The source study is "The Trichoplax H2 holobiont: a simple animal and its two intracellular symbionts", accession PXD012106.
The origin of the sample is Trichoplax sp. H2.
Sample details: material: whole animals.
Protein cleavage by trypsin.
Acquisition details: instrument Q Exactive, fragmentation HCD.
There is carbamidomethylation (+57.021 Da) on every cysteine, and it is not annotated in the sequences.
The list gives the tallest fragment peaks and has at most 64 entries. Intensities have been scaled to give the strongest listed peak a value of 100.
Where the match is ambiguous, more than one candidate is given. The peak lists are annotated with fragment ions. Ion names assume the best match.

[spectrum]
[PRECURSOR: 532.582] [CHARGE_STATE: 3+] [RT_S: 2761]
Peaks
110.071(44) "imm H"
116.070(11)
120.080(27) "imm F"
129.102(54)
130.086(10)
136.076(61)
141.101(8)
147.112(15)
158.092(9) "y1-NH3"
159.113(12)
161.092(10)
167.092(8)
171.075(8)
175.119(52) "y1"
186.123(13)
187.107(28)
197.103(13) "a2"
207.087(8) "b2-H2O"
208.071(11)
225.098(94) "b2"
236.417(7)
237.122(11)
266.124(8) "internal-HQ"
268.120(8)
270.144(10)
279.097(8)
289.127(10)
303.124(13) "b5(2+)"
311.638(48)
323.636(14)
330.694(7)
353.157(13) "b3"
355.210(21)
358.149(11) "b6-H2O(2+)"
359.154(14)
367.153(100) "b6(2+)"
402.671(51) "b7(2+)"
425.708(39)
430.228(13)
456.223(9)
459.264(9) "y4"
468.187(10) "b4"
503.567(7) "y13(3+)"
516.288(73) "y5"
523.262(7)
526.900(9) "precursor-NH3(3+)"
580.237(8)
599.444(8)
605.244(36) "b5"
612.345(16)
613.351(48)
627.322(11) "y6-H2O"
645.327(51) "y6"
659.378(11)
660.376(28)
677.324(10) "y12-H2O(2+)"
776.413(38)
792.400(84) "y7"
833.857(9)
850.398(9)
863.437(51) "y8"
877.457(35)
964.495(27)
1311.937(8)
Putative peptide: SHQDHQAFEGVNAR [near certain, 99%]
Formula: C66H98N24O23 | Explained intensity: 52% | Source protein: Eukaryotic translation initiation factor 4E type 3 (TRIADDRAFT_23632, B3RUJ7) | Measured neutral mass: 1594.724 Da